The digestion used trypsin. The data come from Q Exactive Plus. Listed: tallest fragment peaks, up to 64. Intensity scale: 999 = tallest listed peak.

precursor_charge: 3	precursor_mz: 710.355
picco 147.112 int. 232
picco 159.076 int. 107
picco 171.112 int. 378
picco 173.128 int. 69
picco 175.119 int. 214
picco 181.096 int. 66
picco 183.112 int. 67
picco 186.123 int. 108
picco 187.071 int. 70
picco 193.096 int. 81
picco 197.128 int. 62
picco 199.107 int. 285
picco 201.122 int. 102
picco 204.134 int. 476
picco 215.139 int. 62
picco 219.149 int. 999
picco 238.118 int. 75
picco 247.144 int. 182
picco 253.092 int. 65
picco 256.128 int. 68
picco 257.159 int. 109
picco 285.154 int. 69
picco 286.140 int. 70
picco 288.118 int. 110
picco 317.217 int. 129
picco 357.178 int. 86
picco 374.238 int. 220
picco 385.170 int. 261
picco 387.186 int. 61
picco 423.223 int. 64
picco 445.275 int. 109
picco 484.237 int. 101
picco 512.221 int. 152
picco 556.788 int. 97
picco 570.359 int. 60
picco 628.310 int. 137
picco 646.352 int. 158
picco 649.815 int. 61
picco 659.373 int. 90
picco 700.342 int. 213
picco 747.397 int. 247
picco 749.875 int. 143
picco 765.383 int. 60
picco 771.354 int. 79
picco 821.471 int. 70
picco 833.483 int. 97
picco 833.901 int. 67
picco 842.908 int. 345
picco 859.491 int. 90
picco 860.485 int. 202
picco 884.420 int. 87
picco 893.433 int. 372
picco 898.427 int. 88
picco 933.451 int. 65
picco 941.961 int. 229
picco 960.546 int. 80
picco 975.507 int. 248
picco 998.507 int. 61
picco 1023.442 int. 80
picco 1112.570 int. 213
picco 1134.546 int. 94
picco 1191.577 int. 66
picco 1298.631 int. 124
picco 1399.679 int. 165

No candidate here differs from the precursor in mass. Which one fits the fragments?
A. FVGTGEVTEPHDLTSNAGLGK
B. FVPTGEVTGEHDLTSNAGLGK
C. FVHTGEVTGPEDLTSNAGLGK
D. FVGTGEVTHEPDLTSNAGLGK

Chosen: B (FVPTGEVTGEHDLTSNAGLGK).

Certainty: 0.99
Explained peaks: y1 147.112, internal TG 159.076, internal GL 171.112, internal VT-CO 173.128, internal PT-H2O 181.096, internal VT-H2O 183.112, y2-H2O 186.123, internal GE 187.071, internal VP 197.128, internal PT 199.107, internal VT 201.122, y2 204.134, internal LT 215.139, a2 219.149, internal PTG-H2O 238.118, b2 247.144, internal HD 253.092, internal PTG 256.128, internal GEV 286.140, internal TGE 288.118, y3 317.217, y4 374.238, internal PTGE 385.170, internal TGEV 387.186, y5 445.275, internal PTGEV 484.237, y11²⁺ 556.788, y19³⁺ 628.310, y7 646.352, y13²⁺ 649.815, y14²⁺ 700.342, y8 747.397, y15²⁺ 749.875, y9 860.485, y18-H2O²⁺ 884.420, y18²⁺ 893.433, y19-NH3²⁺ 933.451, y19²⁺ 941.961, y10 975.507, y11 1112.570, y13 1298.631, y14 1399.679